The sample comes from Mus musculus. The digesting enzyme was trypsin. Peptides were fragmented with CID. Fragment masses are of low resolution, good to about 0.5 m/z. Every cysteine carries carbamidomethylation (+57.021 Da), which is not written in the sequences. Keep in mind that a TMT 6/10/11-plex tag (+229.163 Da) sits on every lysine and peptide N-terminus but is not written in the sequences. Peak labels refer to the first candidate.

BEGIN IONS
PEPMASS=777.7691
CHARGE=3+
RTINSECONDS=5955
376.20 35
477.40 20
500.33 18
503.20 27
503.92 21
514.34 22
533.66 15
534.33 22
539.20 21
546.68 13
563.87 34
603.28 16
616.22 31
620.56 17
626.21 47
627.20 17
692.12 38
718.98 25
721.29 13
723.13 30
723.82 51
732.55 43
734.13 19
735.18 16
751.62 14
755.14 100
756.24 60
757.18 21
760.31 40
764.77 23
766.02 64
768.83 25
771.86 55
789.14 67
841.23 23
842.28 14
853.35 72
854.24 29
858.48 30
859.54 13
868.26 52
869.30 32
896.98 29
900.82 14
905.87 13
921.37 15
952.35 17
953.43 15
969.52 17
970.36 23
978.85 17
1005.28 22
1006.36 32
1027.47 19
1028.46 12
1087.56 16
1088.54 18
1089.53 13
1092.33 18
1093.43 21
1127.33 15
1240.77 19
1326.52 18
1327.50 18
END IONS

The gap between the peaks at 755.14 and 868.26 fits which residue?
With a residue mass of 113.08, leucine or isoleucine (L/I) matches the gap of 113.12.

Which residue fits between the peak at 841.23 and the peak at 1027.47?
The separation is 186.24, consistent with tryptophan (W) at residue mass 186.08.

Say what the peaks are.
mz,ion
376.20,y1 +K
539.20,y2 +Y
626.21,y3 +S
755.14,y4 +E
868.26,y5 +L
1005.28,y6 +H
1092.33,y7 +S
546.68,y7 2+
603.28,y8 2+ +L
858.48,y13 2+
503.20,b2 +CL
616.22,b3 +L
841.23,b6 +PAG
1027.47,b7 +W
563.87,b8 2+ +V
620.56,b9 2+ +L
1326.52,b10 +S
732.55,b11 2+ +H
789.14,b12 2+ +L
853.35,b13 2+ +E
896.98,b14 2+ +S
978.85,b15 2+ +Y
969.52,b15-H2O 2+
771.86,parent-H2O 3+
627.20,y3 13C
756.24,y4 13C
842.28,b6 13C
869.30,y5 13C
1028.46,b7 13C
1327.50,b10 13C

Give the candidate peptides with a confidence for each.
  CLLPAGWVLSHLESYK [99%]

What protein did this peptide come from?
Cytochrome c oxidase subunit 8A, mitochondrial (Cox8a, Q64445), residues 51 to 66.

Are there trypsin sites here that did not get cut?
No, none.

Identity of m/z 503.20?
Peak at m/z 503.20, assigned b2: the first 2 residues (CL), charge 1+.